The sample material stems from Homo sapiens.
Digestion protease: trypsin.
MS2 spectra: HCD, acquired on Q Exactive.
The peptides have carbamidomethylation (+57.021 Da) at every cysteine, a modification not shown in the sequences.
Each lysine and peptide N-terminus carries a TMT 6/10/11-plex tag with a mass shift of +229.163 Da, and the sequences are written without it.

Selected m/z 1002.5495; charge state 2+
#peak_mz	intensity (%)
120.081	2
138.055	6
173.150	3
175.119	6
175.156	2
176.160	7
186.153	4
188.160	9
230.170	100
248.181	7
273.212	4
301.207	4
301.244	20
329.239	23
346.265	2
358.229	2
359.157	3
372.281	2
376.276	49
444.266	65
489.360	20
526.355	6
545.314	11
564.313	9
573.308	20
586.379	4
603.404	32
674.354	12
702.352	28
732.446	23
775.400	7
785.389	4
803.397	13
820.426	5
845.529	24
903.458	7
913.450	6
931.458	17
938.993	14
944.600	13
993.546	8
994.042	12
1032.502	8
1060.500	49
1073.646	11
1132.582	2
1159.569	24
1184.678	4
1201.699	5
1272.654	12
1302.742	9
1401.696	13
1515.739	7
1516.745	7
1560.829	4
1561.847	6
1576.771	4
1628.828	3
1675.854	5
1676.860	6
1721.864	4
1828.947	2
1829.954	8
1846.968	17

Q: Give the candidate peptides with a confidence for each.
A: VDEETQEVLENLK
ID confidence: 99%
Other possibilities: nothing close

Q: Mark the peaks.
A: 376.276 y1, 489.360 y2, 603.404 y3, 732.446 y4, 845.529 y5, 944.600 y6, 1073.646 y7, 1201.699 y8, 1302.742 y9, 1560.829 y11, 1675.854 y12, 329.239 b1, 444.266 b2, 573.308 b3, 702.352 b4, 803.397 b5, 931.458 b6, 1060.500 b7, 1159.569 b8, 1272.654 b9, 1401.696 b10, 1515.739 b11, 1628.828 b12, 586.379 y3-NH3, 1184.678 y8-NH3, 785.389 b5-H2O, 913.450 b6-H2O, 301.244 a1, 545.314 a3, 674.354 a4, 775.400 a5, 903.458 a6, 1032.502 a7, 993.546 p-H2O++, 994.042 p-NH3++, 359.157 internal-ETQ, 230.170 tag ion, 1516.745 b11 iso1, 1676.860 y12 iso1

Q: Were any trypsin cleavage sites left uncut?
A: No site was missed.

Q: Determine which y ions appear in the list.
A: y1, y2, y3, y4, y5, y6, y7, y8, y9, y11 and y12.

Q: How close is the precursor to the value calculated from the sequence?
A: Using the theoretical m/z of 1002.5487, one obtains an error of +0.8 ppm.